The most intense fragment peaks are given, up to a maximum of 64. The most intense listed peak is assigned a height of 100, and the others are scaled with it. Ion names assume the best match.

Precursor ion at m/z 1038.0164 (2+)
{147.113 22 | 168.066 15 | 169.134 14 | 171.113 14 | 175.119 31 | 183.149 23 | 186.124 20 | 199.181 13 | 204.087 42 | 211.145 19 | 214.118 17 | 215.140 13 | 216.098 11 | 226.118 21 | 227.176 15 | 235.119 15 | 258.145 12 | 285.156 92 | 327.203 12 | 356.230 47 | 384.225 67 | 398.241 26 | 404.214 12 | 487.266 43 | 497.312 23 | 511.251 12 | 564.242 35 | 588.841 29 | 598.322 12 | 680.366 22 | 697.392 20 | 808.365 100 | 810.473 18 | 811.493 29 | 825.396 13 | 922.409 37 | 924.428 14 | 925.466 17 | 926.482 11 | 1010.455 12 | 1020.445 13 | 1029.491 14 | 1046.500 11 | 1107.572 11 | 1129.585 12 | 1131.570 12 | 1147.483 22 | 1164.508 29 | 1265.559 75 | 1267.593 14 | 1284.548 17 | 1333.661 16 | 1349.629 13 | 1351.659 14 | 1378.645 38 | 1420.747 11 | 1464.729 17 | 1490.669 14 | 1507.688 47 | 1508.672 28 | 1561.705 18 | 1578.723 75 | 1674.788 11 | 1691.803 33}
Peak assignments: 147.113 y1+; 404.214 y3+; 564.242 y4+; 808.365 y6+; 922.409 y7+; 1164.508 y9+; 1265.559 y10+; 1378.645 y11+; 1507.688 y12+; 1578.723 y13+; 1691.803 y14+; 171.113 b2+; 285.156 b3+; 384.225 b4+; 497.312 b5+; 697.392 b7+; 810.473 b8+; 258.145 y2-H2O+; 1147.483 y9-NH3+; 1490.669 y12-NH3+; 1561.705 y13-NH3+; 1674.788 y14-NH3+; 680.366 b7-NH3+; 356.230 a4+; 186.124 internal NV-CO; 214.118 internal NV; 215.140 internal LT; 327.203 internal NVI; 398.241 internal ANVI
Peptide candidates:
* VANVIAELTQNNPFC[Carbamidomethyl]QEK, 99%
Precursor error: +1.4 ppm; Cleavages seen: 13 of 17; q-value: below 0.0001; Protein: Hsp70 binding protein (100122338, A0A7M7IUG2); Protein positions: 179-196; Residues whose order the peaks leave open: V1-A2, Q10-N11, P13-F14, Q16-E17

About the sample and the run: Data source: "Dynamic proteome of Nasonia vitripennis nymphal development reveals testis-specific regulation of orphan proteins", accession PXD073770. Derived from Nasonia vitripennis. The sample was digested using trypsin. Tandem mass spectra were obtained on Q Exactive HF.